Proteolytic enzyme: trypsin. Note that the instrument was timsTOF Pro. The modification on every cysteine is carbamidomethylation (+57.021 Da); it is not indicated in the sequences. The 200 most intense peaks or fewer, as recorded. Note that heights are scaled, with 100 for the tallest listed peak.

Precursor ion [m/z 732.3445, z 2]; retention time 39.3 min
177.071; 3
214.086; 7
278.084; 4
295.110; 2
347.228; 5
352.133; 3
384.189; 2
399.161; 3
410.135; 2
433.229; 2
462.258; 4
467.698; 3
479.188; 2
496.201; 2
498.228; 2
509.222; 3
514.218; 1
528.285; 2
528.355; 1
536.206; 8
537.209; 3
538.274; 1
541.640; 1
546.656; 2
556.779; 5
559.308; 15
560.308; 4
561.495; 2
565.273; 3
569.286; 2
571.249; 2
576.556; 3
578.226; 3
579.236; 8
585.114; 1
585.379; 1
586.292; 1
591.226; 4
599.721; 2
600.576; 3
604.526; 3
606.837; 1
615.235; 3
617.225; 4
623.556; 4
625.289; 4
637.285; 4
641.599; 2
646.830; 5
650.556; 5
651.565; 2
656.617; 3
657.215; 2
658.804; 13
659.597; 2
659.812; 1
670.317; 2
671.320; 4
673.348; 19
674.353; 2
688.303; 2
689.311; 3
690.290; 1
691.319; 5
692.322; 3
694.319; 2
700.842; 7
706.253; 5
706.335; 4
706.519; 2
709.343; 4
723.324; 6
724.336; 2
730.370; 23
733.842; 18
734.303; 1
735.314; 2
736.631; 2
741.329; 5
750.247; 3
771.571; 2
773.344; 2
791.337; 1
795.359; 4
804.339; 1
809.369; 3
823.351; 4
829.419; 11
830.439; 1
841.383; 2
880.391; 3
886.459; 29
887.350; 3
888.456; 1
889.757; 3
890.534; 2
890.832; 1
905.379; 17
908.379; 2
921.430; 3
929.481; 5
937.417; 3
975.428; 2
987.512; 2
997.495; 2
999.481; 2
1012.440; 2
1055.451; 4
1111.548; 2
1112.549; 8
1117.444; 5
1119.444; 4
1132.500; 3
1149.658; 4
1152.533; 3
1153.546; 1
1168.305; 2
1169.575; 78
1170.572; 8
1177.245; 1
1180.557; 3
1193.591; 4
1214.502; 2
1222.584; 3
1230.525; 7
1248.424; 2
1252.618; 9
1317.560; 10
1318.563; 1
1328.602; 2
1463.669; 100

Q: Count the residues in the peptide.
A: 14 residues in total.

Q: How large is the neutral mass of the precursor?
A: Evaluating 2 × (m/z − 1.00728) gives 1462.674 Da.

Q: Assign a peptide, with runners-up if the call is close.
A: FM(+15.99)GPEGVGNPDISK (99%)

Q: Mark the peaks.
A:
1463.67 → parent
1169.58 → y12
886.46 → y9
730.37 → y7
673.35 → y6
905.38 → b9
559.31 → y5
658.80 → y13^2
1317.56 → b13
1252.62 → y13-64
1170.57 → y12+i
1112.55 → y11
1230.53 → b12
347.23 → y3
1117.44 → b11
556.78 → y11^2
617.23 → b6-18
462.26 → y4
560.31 → y5+i
1152.53 → y12-17
352.13 → b3
578.23 → b5
571.25 → b6-64
674.35 → y6+i
997.50 → y10-18
670.32 → b7-64
841.38 → b9-64
295.11 → b2
734.30 → b7
1318.56 → b13+i
791.34 → b8
1153.55 → y12-17+i

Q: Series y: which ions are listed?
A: y3, y4, y5, y6, y7, y9, y11, y12 and y13.

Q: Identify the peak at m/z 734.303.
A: At m/z 734.303 the ion is b7, which denotes the first 7 residues (FMGPEGV), charge 1+.

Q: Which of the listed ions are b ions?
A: b2, b3, b5, b7, b8, b9, b11, b12 and b13.

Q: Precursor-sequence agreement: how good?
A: Taking 732.3454 as the calculated m/z, the error equals -1.2 ppm.